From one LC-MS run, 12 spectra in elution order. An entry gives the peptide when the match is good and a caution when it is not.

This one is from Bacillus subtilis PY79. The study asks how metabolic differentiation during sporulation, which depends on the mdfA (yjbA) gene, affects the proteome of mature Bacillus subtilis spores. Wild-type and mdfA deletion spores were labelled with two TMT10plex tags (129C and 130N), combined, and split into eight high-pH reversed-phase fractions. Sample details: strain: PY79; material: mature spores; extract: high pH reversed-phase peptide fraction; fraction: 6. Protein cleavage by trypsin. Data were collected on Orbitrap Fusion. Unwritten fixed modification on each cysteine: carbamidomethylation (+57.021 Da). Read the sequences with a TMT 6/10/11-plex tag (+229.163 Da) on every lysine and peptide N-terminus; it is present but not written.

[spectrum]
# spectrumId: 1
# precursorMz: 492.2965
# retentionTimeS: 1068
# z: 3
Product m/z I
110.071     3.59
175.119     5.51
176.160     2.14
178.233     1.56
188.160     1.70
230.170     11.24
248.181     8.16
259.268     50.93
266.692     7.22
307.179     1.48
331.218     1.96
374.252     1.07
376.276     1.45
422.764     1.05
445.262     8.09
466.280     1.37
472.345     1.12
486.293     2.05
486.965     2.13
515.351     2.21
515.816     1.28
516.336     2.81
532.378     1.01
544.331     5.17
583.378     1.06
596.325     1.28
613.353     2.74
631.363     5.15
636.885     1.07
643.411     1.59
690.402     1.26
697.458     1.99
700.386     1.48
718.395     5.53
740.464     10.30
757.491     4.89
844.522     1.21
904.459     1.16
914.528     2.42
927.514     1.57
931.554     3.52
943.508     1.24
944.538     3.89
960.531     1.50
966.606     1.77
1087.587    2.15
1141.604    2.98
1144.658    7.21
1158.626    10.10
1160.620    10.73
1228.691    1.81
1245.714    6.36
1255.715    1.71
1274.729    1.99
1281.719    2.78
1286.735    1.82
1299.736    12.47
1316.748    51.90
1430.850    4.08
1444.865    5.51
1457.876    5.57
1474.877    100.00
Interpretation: TNVSSPQKR - high
Intensity explained: 49%
Cleavages seen: 7 of 8
Source protein: Small ribosomal subunit protein uS12 (rpsL, P21472)
Measured neutral mass: 1473.868 Da
Order taken from the database: P6-Q7
Annotated peaks:
175.119  y1+
230.170  intact tag
266.692  y2++
331.218  b1+
422.764  y5++
445.262  b2+
466.280  y6++
486.293  precursor-H2O+++
515.351  y2-NH3+
515.816  y7++
516.336  a3+
532.378  y2+
544.331  b3+
583.378  int. PQK
613.353  b4-H2O+
631.363  b4+
643.411  y3-NH3+
690.402  a5+
700.386  b5-H2O+
718.395  b5+
740.464  y4-NH3+
757.491  y4+
844.522  y5+
914.528  y6-NH3+
931.554  y6+
943.508  b7+
1144.658  y8+
1474.877  precursor+

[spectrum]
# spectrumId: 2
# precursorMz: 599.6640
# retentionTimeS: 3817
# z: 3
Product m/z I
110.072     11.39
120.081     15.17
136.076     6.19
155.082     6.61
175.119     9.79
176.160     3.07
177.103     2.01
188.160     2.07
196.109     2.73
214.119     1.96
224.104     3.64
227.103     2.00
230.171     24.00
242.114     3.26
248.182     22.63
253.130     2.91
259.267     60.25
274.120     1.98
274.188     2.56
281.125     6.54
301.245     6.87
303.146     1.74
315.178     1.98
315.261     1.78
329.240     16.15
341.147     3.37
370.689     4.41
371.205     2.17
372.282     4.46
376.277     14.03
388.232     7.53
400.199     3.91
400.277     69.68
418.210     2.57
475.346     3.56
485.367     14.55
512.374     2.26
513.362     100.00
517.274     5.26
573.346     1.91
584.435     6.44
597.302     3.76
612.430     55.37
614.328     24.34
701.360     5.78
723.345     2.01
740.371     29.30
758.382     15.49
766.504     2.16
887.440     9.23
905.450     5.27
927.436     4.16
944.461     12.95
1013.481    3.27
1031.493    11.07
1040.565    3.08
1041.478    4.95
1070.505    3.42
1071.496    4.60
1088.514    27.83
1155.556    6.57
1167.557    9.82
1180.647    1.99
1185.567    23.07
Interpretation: unknown
Measured neutral mass: 1795.970 Da

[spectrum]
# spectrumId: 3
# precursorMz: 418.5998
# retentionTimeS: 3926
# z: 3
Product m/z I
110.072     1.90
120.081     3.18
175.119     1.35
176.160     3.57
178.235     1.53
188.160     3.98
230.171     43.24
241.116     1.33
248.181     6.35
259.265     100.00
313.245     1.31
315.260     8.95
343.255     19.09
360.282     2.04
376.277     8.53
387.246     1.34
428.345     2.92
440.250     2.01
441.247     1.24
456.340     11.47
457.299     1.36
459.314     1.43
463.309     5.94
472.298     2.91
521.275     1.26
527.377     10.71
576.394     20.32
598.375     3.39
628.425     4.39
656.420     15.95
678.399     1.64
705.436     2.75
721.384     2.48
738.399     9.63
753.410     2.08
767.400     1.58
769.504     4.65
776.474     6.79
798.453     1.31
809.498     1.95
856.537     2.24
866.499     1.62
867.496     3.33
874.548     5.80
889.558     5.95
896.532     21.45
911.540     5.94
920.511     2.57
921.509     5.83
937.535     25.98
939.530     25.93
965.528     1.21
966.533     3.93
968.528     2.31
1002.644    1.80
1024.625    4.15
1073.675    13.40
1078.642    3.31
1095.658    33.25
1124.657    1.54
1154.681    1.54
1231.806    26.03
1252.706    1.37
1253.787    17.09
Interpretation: LIAELSK + a sodium ion in place of a proton (+21.982 Da) (site open) - fairly high
Source protein: Pyridoxal 5'-phosphate synthase subunit PdxS (pdxS, P37527)
Measured neutral mass: 1252.778 Da
Annotated peaks:
230.171  intact tag
315.260  a1+
343.255  b1+
376.277  y1+
428.345  a2+
456.340  b2+
463.309  y2+
527.377  b3+
576.394  y3+
678.399  b4+
798.453  y5+
911.540  y6+
1253.787  precursor+

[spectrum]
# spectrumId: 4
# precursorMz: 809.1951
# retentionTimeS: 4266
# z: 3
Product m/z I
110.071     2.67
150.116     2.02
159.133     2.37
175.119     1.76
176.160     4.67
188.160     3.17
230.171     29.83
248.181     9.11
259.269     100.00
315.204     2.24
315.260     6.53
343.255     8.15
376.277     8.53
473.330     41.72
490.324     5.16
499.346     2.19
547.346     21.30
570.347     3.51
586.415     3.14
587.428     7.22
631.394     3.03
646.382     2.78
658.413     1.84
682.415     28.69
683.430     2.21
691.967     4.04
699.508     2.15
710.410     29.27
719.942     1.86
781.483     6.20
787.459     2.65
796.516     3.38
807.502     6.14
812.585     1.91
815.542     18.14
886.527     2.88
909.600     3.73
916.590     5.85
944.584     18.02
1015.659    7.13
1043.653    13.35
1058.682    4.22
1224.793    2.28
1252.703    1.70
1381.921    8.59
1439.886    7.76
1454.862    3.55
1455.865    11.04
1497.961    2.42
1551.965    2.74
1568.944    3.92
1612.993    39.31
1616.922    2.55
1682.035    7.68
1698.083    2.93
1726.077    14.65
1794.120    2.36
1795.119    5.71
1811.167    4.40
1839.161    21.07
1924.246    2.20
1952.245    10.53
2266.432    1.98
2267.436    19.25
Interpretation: KIDEVPKDILIPK picked at isotope +1 - high
Intensity explained: 45%
Cleavages seen: 10 of 12
Source protein: Putative phosphatase YxeH (yxeH, P54947)
Measured neutral mass: 2424.563 Da (M+1 peak)
Order taken from the database: I2-D3, P6-K7
Annotated peaks:
230.171  intact tag
376.277  y1+
473.330  y2+
570.347  int. PKD
586.415  y3+
587.428  b1+
683.430  int. EVPK
796.516  y10-H2O++
812.585  y5+
815.542  b3+
909.600  y6-H2O+
916.590  a4+
944.584  b4+
1015.659  a5+
1043.653  b5+
1381.921  y8+
1497.961  b7+
1612.993  b8+
1698.083  a9+
1726.077  b9+
1811.167  a10+
1839.161  b10+
1924.246  a11+
1952.245  b11+

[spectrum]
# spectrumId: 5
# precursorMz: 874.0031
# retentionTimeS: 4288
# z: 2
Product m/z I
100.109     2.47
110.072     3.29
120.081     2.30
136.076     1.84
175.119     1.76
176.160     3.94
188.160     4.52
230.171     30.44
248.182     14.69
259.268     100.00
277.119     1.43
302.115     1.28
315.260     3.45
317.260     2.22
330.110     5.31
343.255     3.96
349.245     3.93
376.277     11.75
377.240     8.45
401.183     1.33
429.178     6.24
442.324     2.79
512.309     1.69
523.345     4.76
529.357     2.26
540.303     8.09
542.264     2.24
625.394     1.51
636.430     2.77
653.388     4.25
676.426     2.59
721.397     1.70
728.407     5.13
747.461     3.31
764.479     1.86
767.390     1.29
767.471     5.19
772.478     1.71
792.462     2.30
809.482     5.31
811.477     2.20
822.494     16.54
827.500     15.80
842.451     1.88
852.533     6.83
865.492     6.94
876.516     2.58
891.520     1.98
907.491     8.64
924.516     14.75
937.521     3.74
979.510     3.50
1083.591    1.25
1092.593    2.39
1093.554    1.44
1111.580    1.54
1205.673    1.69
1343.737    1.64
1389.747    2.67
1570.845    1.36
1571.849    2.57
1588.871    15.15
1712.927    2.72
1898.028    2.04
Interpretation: FYIRDGEIFK picked at isotope +1 - high
Intensity explained: 35%
Cleavages seen: 8 of 9
Source protein: Alanine racemase 2 (alr2, P94494)
Measured neutral mass: 1745.992 Da (M+1 peak)
Order taken from the database: G6-E7
Annotated peaks:
120.081  imm(F)
136.076  imm(Y)
230.171  intact tag
349.245  a1+
376.277  y1+
377.240  b1+
512.309  a2+
523.345  y2+
540.303  b2+
625.394  a3+
636.430  y3+
653.388  b3+
747.461  y4-H2O+
792.462  b4-NH3+
809.482  b4+
822.494  y5+
907.491  b5-NH3+
924.516  b5+
937.521  y6+
1093.554  b7-NH3+

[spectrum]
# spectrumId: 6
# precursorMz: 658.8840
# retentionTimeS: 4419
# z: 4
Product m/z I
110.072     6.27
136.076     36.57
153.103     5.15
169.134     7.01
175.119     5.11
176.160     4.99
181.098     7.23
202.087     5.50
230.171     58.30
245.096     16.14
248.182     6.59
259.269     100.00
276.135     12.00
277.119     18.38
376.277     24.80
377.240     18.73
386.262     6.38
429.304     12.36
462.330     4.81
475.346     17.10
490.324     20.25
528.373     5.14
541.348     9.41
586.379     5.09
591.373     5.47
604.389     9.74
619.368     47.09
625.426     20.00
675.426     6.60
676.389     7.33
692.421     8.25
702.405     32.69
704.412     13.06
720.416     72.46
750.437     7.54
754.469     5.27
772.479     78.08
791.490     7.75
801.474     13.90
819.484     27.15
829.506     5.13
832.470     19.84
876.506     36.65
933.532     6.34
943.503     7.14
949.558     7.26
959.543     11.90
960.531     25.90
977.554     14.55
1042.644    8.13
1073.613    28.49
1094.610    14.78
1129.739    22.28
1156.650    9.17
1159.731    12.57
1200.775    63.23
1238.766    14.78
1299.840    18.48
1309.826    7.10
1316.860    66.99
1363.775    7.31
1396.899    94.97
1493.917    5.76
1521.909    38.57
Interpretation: FIETVGT(-18.01)YNPVAKPAEVK - very low
Measured neutral mass: 2631.507 Da
Annotated peaks:
136.076  imm(Y)
230.171  intact tag
376.277  y1+
377.240  b1+
429.304  int. AK
462.330  a2+
475.346  y2+
490.324  b2+
528.373  int. VAK
586.379  y3-H2O+
591.373  a3+
604.389  y3+
619.368  b3+
625.426  int. PVAK
675.426  y4+
692.421  a4+
702.405  b4-H2O+
720.416  b4+
754.469  y5-H2O+
772.479  y5+
791.490  a5+
801.474  b5-H2O+
819.484  b5+
876.506  b6+
959.543  b7+
1129.739  y6+
1200.775  y7+
1299.840  y8+
1396.899  y9+
1493.917  y10-NH3+

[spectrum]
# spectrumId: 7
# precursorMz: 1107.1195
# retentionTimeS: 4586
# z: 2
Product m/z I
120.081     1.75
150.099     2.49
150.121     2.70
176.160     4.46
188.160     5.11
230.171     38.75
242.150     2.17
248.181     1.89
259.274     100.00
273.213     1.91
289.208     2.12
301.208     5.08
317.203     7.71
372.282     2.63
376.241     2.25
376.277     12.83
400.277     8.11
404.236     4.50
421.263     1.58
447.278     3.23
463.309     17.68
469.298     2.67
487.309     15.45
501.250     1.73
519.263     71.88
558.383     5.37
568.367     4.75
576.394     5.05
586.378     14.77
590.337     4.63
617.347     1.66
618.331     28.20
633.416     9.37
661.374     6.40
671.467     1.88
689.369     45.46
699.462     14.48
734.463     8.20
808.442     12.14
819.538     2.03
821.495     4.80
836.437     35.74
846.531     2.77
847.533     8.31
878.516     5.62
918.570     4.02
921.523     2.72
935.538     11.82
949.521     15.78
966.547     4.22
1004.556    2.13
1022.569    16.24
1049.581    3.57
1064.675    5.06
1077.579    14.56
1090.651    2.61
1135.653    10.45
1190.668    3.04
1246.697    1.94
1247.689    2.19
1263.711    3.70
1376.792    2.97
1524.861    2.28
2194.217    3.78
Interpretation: SSDVAFLQLSGGSTGLSK picked at isotope +1 - high
Intensity explained: 65%
Cleavages seen: 17 of 17
Source protein: 2,3-dihydroxybenzoate-AMP ligase (dhbE, P40871)
Measured neutral mass: 2212.224 Da (M+1 peak)
Order taken from the database: none
Annotated peaks:
120.081  imm(F)
230.171  intact tag
242.150  int. LQ
289.208  a1+
317.203  b1+
376.241  a2+
376.277  y1+
404.236  b2+
463.309  y2+
501.250  b3-H2O+
519.263  b3+
558.383  y3-H2O+
576.394  y3+
590.337  a4+
618.331  b4+
633.416  y4+
661.374  a5+
689.369  b5+
734.463  y5+
808.442  a6+
821.495  y6+
836.437  b6+
878.516  y7+
921.523  a7+
935.538  y8+
949.521  b7+
1004.556  y9-H2O+
1022.569  y9+
1049.581  a8+
1077.579  b8+
1135.653  y10+
1190.668  b9+
1246.697  y11-NH3+
1263.711  y11+
1376.792  y12+

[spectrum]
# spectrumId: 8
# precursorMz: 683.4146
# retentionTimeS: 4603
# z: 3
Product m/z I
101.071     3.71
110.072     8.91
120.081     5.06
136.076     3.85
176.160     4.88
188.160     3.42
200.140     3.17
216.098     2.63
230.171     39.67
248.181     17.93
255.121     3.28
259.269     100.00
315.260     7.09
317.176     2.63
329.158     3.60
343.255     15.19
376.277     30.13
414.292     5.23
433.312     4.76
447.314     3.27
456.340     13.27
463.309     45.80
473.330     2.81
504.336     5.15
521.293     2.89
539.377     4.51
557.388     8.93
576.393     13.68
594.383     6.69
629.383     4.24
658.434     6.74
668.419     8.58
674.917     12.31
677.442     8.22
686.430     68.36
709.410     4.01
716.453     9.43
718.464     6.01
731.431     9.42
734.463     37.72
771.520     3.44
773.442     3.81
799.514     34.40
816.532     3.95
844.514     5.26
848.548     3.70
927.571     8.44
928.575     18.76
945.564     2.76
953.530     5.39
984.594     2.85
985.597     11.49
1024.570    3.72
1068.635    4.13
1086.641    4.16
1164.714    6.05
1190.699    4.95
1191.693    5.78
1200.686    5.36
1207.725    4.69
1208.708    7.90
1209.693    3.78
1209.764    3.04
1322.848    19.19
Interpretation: IITEIQGTNIGTISK picked at isotope +2 - fairly high
Intensity explained: 56%
Cleavages seen: 12 of 14
Measured neutral mass: 2047.222 Da (M+2 peak)
Order taken from the database: T8-I10
Annotated peaks:
101.071  imm(Q)
216.098  int. TN
230.171  intact tag
315.260  a1+
343.255  b1+
376.277  y1+
456.340  b2+
463.309  y2+
539.377  b3-H2O+
557.388  b3+
576.393  y3+
658.434  a4+
668.419  b4-H2O+
677.442  y4+
686.430  b4+
716.453  y5-H2O+
734.463  y5+
771.520  a5+
799.514  b5+
927.571  b6+
928.575  b6+ iso1
984.594  b7+
985.597  b7+ iso1

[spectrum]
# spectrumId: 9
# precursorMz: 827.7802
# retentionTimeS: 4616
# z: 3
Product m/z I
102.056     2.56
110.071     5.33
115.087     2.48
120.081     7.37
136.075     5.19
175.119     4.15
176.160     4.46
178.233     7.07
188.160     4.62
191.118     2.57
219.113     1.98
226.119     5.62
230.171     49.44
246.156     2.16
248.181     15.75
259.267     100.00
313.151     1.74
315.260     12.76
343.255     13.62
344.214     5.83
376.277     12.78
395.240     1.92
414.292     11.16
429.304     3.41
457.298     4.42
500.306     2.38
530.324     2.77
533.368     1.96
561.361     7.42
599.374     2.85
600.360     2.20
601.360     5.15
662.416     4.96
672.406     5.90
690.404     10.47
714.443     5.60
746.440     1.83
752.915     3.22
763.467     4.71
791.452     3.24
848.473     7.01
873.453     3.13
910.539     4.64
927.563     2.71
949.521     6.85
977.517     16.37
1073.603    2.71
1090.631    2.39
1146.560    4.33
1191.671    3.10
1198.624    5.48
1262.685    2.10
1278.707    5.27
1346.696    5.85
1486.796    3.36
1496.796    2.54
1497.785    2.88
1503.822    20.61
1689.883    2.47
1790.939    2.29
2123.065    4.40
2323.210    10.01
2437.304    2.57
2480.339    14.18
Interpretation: IAFETGEPQSTYFTFRK picked at isotope +1 - high
Intensity explained: 50%
Cleavages seen: 12 of 16
Source protein: L-cystine-binding protein TcyA (tcyA, P42199)
Measured neutral mass: 2480.319 Da (M+1 peak)
Order taken from the database: P8-Q9, F13-R16
Annotated peaks:
102.056  imm(E)
120.081  imm(F)
136.075  imm(Y)
230.171  intact tag
313.151  int. PQS
315.260  a1+
343.255  b1+
376.277  y1+
414.292  b2+
533.368  a3+
561.361  b3+
662.416  y3-NH3+
690.404  b4+
763.467  y4-NH3+
791.452  b5+
848.473  b6+
910.539  y5-NH3+
927.563  y5+
949.521  a7+
977.517  b7+
1073.603  y6-NH3+
1090.631  y6+
1191.671  y7+
1278.707  y8+
1486.796  y10-NH3+
1503.822  y10+
1689.883  y12+
1790.939  y13+
2480.339  precursor+

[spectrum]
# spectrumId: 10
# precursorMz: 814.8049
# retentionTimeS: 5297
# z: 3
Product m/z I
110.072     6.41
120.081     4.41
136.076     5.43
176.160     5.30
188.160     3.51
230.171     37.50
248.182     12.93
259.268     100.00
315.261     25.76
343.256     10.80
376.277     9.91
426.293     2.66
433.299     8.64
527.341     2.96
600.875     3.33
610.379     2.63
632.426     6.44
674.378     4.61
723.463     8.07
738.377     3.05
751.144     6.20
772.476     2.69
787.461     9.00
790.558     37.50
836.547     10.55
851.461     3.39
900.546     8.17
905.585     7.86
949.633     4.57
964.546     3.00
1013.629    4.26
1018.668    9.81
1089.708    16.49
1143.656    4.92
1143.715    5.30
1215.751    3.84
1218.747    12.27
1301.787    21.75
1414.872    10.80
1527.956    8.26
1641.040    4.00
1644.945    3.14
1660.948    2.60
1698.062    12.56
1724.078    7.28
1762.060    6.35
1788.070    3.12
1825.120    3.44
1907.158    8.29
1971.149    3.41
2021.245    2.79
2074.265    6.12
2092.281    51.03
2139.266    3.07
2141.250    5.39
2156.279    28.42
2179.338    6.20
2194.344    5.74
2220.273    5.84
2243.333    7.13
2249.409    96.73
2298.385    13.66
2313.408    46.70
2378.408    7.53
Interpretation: IMTM(+31.99)LLIM(+15.99)EALDKGK - low / IM(+31.99)TMLLIM(+15.99)EALDKGK - low
Source protein: D-alanyl-D-alanine carboxypeptidase DacF (dacF, P38422)
Measured neutral mass: 2441.393 Da
Annotated peaks (top candidate):
230.171  intact tag
315.261  a1+
343.256  b1+
376.277  y1+
433.299  y2+
600.875  y7-H2O++
738.377  b4+
790.558  y3+
851.461  b5+
905.585  y4+
964.546  b6+
1018.668  y5+
1089.708  y6+
1218.747  y7+
1301.787  y8-CH4SO+
1414.872  y9-CH4SO+
1527.956  y10-CH4SO+
1641.040  y11-CH4SO+

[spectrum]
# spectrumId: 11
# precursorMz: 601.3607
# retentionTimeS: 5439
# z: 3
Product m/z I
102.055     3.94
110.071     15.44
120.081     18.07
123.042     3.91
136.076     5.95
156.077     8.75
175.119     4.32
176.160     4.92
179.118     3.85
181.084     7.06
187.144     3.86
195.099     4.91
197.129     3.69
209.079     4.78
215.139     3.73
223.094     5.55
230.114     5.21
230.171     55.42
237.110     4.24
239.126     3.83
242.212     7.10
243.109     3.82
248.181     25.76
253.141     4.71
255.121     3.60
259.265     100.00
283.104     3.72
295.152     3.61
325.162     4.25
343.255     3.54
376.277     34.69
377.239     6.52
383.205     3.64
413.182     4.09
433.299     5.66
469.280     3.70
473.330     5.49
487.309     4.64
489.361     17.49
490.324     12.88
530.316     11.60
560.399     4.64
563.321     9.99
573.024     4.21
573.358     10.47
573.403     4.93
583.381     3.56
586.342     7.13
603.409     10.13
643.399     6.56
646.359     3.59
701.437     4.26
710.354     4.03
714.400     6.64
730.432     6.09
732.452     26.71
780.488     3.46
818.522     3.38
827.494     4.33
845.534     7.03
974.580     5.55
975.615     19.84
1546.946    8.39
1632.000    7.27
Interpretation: FLIELENLKSH picked at isotope +1 - high
Intensity explained: 29%
Cleavages seen: 8 of 10
Source protein: Global transcriptional regulator CodY (codY, P39779)
Measured neutral mass: 1801.060 Da (M+1 peak)
Order taken from the database: N7-K9
Annotated peaks:
102.055  imm(E)
110.071  imm(H)
120.081  imm(F)
156.077  y1+
230.171  intact tag
243.109  y2+
377.239  b1+
490.324  b2+
603.409  b3+
732.452  b4+
827.494  y5+
845.534  b5+
974.580  b6+

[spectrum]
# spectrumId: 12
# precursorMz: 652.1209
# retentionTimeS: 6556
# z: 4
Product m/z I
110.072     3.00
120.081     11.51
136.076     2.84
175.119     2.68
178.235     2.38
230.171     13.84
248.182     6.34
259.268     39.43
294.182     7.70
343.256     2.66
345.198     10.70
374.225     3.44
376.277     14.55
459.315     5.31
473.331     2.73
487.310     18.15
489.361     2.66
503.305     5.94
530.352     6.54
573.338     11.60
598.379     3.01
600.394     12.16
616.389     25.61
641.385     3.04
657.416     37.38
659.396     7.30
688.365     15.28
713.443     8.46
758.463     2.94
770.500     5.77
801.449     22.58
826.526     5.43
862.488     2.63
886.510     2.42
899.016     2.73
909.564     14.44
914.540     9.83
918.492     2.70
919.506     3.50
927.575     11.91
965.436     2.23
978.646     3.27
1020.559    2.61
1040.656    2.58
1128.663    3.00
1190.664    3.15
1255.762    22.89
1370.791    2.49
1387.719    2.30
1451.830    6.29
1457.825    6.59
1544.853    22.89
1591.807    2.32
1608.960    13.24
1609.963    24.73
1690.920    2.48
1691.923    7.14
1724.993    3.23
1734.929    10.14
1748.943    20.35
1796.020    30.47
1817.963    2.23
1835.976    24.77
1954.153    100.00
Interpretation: SGLLGISGFSSDLRDIVEAT(-18.01)K - fairly high
Intensity explained: 41%
Cleavages seen: 17 of 20
Source protein: Acetate kinase (ackA, P37877)
Measured neutral mass: 2604.454 Da
Order taken from the database: S1-G2, L13-D15
Annotated peaks:
120.081  imm(F)
230.171  intact tag
374.225  b2+
376.277  y1+
459.315  y2+
487.310  b3+
530.352  y3+
600.394  b4+
641.385  y4-H2O+
657.416  b5+
659.396  y4+
758.463  y5+
770.500  b6+
801.449  b14-H2O++
918.492  y15++
1255.762  y9+
1370.791  y10+
1457.825  y11+
1544.853  y12+
1691.923  y13+
1734.929  b15+
1748.943  y14+
1817.963  y15-H2O+
1835.976  y15+